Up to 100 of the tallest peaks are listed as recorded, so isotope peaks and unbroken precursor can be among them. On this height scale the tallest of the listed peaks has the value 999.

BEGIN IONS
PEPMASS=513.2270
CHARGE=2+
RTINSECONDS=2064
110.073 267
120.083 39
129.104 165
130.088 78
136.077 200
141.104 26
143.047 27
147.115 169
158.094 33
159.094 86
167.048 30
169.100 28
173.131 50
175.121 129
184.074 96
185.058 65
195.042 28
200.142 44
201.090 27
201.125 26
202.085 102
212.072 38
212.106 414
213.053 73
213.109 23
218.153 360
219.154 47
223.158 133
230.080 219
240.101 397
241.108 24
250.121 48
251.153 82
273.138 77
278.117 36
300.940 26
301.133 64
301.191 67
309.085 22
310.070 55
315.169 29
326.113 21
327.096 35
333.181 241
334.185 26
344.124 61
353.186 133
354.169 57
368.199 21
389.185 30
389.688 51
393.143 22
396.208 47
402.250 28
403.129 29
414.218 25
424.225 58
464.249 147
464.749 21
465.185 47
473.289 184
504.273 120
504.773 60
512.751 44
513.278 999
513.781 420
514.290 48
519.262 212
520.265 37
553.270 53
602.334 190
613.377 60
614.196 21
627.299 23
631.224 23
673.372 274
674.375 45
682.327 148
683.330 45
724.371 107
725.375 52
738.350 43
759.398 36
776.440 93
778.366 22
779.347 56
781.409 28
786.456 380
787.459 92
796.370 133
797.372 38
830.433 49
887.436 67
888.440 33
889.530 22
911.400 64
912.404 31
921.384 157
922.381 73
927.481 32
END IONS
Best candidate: NDNYWDAK (high)
PTMs: none
Backbone bonds with an ion: 7 of 7
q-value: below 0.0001
Observed mass: 1024.439 Da
Order not shown by the fragments: none
Ions assigned: 129.10: y1-H2O | 130.09: y1-NH3 | 136.08: immonium Y | 147.12: y1 | 159.09: immonium W | 200.14: y2-H2O | 201.13: y2-NH3 | 202.09: a2 | 212.07: b2-H2O | 213.05: b2-NH3 | 218.15: y2 | 219.15: y2 iso1 | 230.08: b2 | 315.17: y3-H2O | 326.11: b3-H2O | 327.10: b3-NH3 | 333.18: y3 | 334.19: y3 iso1 | 344.12: b3 | 389.69: y6-H2O^2+ | 393.14: int(DNY) | 465.19: int(YWD) | 519.26: y4 | 520.27: y4 iso1 | 682.33: y5 | 683.33: y5 iso1 | 778.37: y6-H2O | 779.35: y6-NH3 | 796.37: y6 | 797.37: y6 iso1 | 911.40: y7 | 912.40: y7 iso1

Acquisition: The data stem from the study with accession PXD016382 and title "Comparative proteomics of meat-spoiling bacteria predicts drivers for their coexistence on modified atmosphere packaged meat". The sample: material: bacterial cells; medium: meat simulation medium; time: exponential growth phase. Digested with trypsin. How were the spectra acquired? On Q Exactive HF-X, using HCD.